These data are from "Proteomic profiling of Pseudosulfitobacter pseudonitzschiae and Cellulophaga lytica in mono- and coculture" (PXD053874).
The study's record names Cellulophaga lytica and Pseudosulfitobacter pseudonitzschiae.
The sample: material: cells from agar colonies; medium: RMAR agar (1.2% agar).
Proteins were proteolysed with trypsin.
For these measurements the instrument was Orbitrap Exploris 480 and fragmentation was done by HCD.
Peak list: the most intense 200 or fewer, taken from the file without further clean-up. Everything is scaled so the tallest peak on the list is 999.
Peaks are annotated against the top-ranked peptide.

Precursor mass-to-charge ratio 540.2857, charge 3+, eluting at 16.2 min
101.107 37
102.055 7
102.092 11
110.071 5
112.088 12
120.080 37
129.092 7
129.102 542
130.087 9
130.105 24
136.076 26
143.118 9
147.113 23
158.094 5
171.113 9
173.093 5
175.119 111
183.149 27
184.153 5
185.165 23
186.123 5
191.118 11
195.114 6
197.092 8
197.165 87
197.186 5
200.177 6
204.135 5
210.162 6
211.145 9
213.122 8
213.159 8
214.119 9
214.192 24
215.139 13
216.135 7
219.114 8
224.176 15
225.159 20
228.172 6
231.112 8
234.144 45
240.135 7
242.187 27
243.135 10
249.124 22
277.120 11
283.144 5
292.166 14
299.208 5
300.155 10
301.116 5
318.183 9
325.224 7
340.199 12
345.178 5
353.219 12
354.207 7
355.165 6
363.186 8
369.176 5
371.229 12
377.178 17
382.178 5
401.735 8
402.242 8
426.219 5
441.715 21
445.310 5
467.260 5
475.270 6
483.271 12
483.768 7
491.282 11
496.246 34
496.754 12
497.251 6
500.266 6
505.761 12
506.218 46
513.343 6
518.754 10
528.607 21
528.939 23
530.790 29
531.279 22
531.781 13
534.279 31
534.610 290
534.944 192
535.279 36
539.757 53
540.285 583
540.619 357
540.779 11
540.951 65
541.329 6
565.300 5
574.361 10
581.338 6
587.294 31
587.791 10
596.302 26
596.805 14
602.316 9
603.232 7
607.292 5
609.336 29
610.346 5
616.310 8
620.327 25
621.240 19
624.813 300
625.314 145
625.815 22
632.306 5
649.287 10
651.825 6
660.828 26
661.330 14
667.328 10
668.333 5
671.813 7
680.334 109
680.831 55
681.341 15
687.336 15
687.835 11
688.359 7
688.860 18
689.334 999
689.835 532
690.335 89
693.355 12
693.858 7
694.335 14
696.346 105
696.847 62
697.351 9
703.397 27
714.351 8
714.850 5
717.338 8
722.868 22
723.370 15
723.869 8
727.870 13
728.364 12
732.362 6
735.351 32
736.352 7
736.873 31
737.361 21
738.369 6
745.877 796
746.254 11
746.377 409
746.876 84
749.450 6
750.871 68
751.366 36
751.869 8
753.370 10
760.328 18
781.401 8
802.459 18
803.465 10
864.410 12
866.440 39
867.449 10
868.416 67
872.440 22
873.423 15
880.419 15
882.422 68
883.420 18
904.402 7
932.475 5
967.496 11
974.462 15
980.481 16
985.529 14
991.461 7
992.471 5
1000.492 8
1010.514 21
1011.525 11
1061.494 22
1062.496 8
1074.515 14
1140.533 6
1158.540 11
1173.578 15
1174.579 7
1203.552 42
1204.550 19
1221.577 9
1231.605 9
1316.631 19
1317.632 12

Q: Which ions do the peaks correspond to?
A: {"175.12": "y1 +R", "377.18": "y3 +SD", "506.22": "y4 +E", "496.25": "y8++", "596.30": "y10++ +IS", "624.81": "y11++ +G", "689.33": "y12++ +E", "745.88": "y13++ +I", "242.19": "b2 +KI", "371.23": "b3 +E", "722.87": "b13++", "158.09": "y1-NH3", "603.23": "y5-H2O", "760.33": "y6-NH3", "974.46": "y8-NH3", "1061.49": "y9-NH3", "1173.58": "y10-H2O", "587.29": "y10-H2O++", "680.33": "y12-H2O++", "736.87": "y13-H2O++", "737.36": "y13-NH3++", "224.18": "b2-H2O", "225.16": "b2-NH3", "353.22": "b3-H2O", "714.35": "b13-NH3++", "101.11": "a1", "214.19": "a2", "534.28": "precursor-H2O+++", "534.61": "precursor-NH3+++", "540.29": "precursor+++", "143.12": "int. GI-CO", "171.11": "int. GI", "215.14": "int. TI", "243.14": "int. IE", "300.16": "int. IEG", "102.06": "imm. E", "112.09": "imm. R-NH3", "534.94": "precursor-NH3+++ 13C", "535.28": "precursor-NH3+++ 13C2", "540.62": "precursor+++ 13C", "540.95": "precursor+++ 13C2", "587.79": "y10-H2O++ 13C", "596.81": "y10++ 13C", "625.31": "y11++ 13C", "625.82": "y11++ 13C2", "680.83": "y12-H2O++ 13C", "689.84": "y12++ 13C", "690.34": "y12++ 13C2", "714.85": "b13-NH3++ 13C", "723.37": "b13++ 13C", "723.87": "b13++ 13C2", "746.38": "y13++ 13C", "746.88": "y13++ 13C2", "1062.50": "y9-NH3 13C", "1174.58": "y10-H2O 13C"}

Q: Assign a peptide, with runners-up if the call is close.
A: KIEGISTIRDESDR
ID confidence: near certain, 99%

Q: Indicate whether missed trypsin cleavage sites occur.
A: 2 missed, following K1 and R9.

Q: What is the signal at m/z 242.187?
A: The m/z 242.187 peak is b2, meaning the first 2 residues (KI), charge 1+.